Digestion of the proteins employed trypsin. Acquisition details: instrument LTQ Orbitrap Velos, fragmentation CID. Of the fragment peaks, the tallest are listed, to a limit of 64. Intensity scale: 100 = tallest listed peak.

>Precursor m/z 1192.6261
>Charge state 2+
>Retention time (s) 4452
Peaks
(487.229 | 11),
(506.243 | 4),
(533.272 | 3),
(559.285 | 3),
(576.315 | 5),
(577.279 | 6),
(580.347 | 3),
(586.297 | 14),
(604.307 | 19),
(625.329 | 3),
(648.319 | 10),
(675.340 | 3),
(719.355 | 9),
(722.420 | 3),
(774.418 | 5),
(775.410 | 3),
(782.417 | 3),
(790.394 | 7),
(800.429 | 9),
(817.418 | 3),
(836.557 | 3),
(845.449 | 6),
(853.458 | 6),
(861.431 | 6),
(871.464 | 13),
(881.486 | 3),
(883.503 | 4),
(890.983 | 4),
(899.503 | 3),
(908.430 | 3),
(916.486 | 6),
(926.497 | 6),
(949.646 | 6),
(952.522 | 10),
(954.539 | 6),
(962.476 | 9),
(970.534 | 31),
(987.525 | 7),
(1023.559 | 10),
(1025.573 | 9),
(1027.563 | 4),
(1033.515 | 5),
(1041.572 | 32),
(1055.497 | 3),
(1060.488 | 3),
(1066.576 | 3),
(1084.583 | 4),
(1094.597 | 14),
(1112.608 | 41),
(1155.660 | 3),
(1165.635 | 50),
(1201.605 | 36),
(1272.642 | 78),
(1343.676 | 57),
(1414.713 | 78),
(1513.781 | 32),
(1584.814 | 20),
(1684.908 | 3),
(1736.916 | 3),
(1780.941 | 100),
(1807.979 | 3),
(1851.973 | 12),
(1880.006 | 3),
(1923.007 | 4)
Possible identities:
  FGVSAAAPVAVAAAPAATAAAAATEEK, 99%
Monoisotopic mass: 2383.2383 Da; Precursor mass error: -0.3 ppm; Matched intensity: 86%; Cleavages seen: 17 of 26; Measured neutral mass: 2383.238 Da
Peak identities:
ion	m/z
y4	506.243
y5	577.279
y6	648.319
y7	719.355
y8	790.394
y9	861.431
y10	962.476
y11	1033.515
y13	1201.605
y14	1272.642
y15	1343.676
y16	1414.713
y17	1513.781
y18	1584.814
y20	1780.941
y20²⁺	890.983
y21	1851.973
y21²⁺	926.497
y22	1923.007
b6	533.272
b7	604.307
b9	800.429
b10	871.464
b11	970.534
b12	1041.572
b13	1112.608
b21	1736.916
b22	1807.979
b7-H2O	586.297
b9-H2O	782.417
b10-H2O	853.458
b11-H2O	952.522
b12-H2O	1023.559
b13-H2O	1094.597
b14-H2O	1165.635
a7	576.315